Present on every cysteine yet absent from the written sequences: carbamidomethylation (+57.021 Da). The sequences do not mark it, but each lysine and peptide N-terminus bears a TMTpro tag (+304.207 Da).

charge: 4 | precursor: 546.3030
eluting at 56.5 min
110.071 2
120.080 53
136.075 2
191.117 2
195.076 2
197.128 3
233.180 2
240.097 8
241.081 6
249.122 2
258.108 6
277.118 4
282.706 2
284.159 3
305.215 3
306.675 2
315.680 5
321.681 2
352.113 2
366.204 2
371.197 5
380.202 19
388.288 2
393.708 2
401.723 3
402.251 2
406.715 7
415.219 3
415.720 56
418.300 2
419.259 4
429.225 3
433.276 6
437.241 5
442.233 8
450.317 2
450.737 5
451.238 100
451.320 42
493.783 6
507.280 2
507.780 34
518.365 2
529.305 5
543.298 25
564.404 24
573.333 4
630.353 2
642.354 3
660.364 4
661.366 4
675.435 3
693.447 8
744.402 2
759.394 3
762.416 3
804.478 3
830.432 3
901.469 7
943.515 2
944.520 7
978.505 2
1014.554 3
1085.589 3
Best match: SHTEAALAFEQELK
Confidence in the match: 99%
Runners-up: nothing close
Error: -4.5 ppm
Backbone bonds with an ion: 10 of 13
Protein: SH2 domain-containing protein 3A (SH2D3A, Q9BRG2)
Species: Homo sapiens
Assigned peaks: [(451.32, "y(1)"), (564.40, "y(2)"), (282.71, "y(2)^2"), (693.45, "y(3)"), (529.31, "b(2)"), (630.35, "b(3)"), (315.68, "b(3)^2"), (759.39, "b(4)"), (380.20, "b(4)^2"), (830.43, "b(5)"), (415.72, "b(5)^2"), (901.47, "b(6)"), (451.24, "b(6)^2"), (1014.55, "b(7)"), (507.78, "b(7)^2"), (1085.59, "b(8)"), (543.30, "b(8)^2"), (675.44, "y(3)-H2O"), (804.48, "y(4)-NH3"), (402.25, "y(4)-H2O^2"), (306.68, "b(3)-H2O^2"), (371.20, "b(4)-H2O^2"), (406.72, "b(5)-H2O^2"), (442.23, "b(6)-H2O^2"), (240.10, "EQ-H2O internal"), (249.12, "FE-CO internal"), (258.11, "EQ internal"), (277.12, "FE internal"), (110.07, "Imm-H"), (120.08, "Imm-F"), (305.22, "intact tag")]

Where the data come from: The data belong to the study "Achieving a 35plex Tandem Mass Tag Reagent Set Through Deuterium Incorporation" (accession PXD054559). The sample is from Homo sapiens. The enzyme used for digestion was trypsin. Acquired with HCD fragmentation.